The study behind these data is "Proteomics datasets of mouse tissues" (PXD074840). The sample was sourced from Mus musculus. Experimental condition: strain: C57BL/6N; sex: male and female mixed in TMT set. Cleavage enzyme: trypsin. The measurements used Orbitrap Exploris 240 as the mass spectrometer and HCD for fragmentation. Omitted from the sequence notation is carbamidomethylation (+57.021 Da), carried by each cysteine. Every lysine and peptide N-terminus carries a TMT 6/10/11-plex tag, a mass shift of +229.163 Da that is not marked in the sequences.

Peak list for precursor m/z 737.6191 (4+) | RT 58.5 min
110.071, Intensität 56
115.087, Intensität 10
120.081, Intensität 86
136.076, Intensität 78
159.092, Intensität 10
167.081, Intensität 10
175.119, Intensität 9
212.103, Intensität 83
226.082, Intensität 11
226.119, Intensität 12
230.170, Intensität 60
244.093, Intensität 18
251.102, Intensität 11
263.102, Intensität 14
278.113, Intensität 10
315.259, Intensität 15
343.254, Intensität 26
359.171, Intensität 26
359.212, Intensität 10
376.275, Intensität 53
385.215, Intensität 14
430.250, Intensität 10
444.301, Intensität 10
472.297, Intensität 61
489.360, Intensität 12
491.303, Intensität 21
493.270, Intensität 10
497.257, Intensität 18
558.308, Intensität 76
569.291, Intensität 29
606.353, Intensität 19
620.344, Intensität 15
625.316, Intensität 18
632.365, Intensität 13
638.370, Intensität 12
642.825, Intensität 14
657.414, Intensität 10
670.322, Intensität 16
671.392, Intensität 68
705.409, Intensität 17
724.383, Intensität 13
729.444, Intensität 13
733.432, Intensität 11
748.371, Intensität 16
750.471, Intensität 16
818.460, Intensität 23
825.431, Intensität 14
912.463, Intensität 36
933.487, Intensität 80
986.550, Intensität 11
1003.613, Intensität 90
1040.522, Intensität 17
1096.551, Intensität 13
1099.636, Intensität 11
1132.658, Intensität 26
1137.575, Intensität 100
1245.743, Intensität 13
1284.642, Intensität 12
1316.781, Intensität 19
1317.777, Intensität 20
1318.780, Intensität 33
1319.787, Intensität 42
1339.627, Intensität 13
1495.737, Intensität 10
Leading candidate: EAQIFDYNEIPNFPQSTVQGHAGR [99%]
Modified residues: only the fixed ones | Formula: C128[13C]4H196N35[15N]O41 | Mass error: +0.3 ppm | Share of listed intensity explained: 61% | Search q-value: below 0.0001 | Measured neutral mass: 2946.447 Da | Residues the ladder does not order: N8-E9, P11-N12, G20-G23
Identified fragments:
110.071, Intensität 56 = Imm-H
115.087, Intensität 10 = n/a
120.081, Intensität 86 = Imm-F
136.076, Intensität 78 = Imm-Y
159.092, Intensität 10 = n/a
167.081, Intensität 10 = n/a
175.119, Intensität 9 = y1
212.103, Intensität 83 = internal PN
226.082, Intensität 11 = internal NE-H2O
226.119, Intensität 12 = internal PQ
230.170, Intensität 60 = intact tag
244.093, Intensität 18 = internal NE
251.102, Intensität 11 = n/a
263.102, Intensität 14 = internal FD
278.113, Intensität 10 = internal YN
315.259, Intensität 15 = n/a
343.254, Intensität 26 = n/a
359.171, Intensität 26 = internal PNF
359.212, Intensität 10 = b1
376.275, Intensität 53 = n/a
385.215, Intensität 14 = n/a
430.250, Intensität 10 = b2
444.301, Intensität 10 = n/a
472.297, Intensität 61 = n/a
489.360, Intensität 12 = n/a
491.303, Intensität 21 = n/a
493.270, Intensität 10 = n/a
497.257, Intensität 18 = y5
558.308, Intensität 76 = b3
569.291, Intensität 29 = y11 2+
606.353, Intensität 19 = n/a
620.344, Intensität 15 = n/a
625.316, Intensität 18 = y6
632.365, Intensität 13 = n/a
638.370, Intensität 12 = n/a
642.825, Intensität 14 = y12 2+
657.414, Intensität 10 = n/a
670.322, Intensität 16 = n/a
671.392, Intensität 68 = b4
705.409, Intensität 17 = n/a
724.383, Intensität 13 = y7
729.444, Intensität 13 = n/a
733.432, Intensität 11 = n/a
748.371, Intensität 16 = y14 2+
750.471, Intensität 16 = n/a
818.460, Intensität 23 = b5
825.431, Intensität 14 = y8
912.463, Intensität 36 = y9
933.487, Intensität 80 = b6
986.550, Intensität 11 = n/a
1003.613, Intensität 90 = n/a
1040.522, Intensität 17 = y10
1096.551, Intensität 13 = b7
1099.636, Intensität 11 = n/a
1132.658, Intensität 26 = n/a
1137.575, Intensität 100 = y11
1245.743, Intensität 13 = n/a
1284.642, Intensität 12 = y12
1316.781, Intensität 19 = n/a
1317.777, Intensität 20 = n/a
1318.780, Intensität 33 = n/a
1319.787, Intensität 42 = n/a
1339.627, Intensität 13 = b9
1495.737, Intensität 10 = y14